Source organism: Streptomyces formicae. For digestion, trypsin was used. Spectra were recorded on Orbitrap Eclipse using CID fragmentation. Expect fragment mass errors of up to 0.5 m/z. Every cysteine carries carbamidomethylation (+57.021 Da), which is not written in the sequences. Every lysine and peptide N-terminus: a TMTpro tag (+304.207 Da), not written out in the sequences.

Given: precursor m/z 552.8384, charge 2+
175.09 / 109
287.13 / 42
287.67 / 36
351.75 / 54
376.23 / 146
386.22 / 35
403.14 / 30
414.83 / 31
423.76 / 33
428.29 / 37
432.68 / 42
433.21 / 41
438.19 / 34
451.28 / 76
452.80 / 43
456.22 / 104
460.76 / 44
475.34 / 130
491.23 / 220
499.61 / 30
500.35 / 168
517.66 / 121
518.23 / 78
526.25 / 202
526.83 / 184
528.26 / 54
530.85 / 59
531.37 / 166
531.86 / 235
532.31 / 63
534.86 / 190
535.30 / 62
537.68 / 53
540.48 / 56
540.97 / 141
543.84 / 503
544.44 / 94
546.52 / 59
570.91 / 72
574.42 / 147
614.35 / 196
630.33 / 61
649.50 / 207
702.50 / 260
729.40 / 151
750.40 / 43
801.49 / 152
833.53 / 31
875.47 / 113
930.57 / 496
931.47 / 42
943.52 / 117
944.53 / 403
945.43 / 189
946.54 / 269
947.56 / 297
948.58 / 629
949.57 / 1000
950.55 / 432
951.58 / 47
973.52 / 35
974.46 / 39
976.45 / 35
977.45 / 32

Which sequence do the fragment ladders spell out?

The 2+ precursor ion, m/z 552.8384, has neutral mass 1103.662 Da.

y ladder (C-terminus first), start = water + proton (19.018):
y1 175.09: +156.07 = R
y3 403.14: +228.05 = tentatively D + L/I, or E + V, or M + P, or N + N, order unknown
y4 531.37: +128.23 = Q
y5 630.33: +98.96 = V
y6 729.40: +99.07 = V
What remains between the final y ion and the whole peptide (MH+)? 375.27 = A with the terminal +304.21

The b ions, taken from the N-terminus, build up from a proton (1.007):
b1 376.23: +375.22 = A with the terminal +304.21
b2 475.34: +99.11 = V
b3 574.42: +99.08 = V
b4 702.50: +128.08 = Q
b5 801.49: +98.99 = V
b6 930.57: +129.08 = E
Last b ion to MH+ minus water: 156.09 = R

It matches AVVQVER, which is 1103.662 Da by calculation.

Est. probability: 99%
Assigned peaks: y1+ (175.09) | y2-NH3+ (287.13) | b1+ (376.23) | y3-NH3+ (386.22) | y3+ (403.14) | b2+ (475.34) | y4+ (531.37) | precursor-H2O++ (543.84) | a3+ (546.52) | b3+ (574.42) | y5+ (630.33) | b4+ (702.50) | y6+ (729.40) | b5+ (801.49) | b6+ (930.57) | b6+ isotope (931.47)